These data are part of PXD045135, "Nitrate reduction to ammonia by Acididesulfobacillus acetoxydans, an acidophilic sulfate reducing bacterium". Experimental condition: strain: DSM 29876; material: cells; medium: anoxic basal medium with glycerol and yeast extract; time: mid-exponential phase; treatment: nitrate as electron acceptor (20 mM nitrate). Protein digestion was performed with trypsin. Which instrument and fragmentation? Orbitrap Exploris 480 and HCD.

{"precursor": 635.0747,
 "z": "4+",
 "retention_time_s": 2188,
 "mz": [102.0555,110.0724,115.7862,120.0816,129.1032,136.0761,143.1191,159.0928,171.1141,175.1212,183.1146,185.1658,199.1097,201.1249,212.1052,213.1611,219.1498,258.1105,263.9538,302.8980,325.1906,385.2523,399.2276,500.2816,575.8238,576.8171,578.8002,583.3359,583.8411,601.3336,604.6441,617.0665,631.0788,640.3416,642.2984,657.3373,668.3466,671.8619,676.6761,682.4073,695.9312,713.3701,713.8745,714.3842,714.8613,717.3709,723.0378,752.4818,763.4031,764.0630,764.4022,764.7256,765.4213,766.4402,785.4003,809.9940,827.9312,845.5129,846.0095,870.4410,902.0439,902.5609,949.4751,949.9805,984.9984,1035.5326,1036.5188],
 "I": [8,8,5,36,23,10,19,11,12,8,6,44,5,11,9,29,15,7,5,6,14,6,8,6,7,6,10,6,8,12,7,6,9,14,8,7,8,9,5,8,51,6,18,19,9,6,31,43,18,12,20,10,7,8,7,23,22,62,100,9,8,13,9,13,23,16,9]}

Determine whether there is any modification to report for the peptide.
No reportable modification.

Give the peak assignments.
[(120.0816, "imm(F)"), (723.0378, "y19+++"), (984.9984, "y17++"), (827.9312, "y14++"), (763.4031, "y13++"), (713.8745, "y12++"), (1035.5326, "y18++"), (640.3416, "b7"), (949.9805, "y16++ isotope"), (159.0928, "imm(W)"), (136.0761, "imm(Y)"), (949.4751, "y16++"), (102.0555, "a1"), (175.1212, "y1"), (765.4213, "y6"), (575.8238, "y10++"), (258.1105, "b3")]

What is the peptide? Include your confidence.
EAGIPTAGWEVFEDAAKAKDYIR [99%]

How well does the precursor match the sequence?
The calculated value is m/z 635.0722, and the resulting error is +3.9 ppm.

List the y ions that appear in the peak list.
y1, y6, y10, y12, y13, y14, y16, y17, y18 and y19.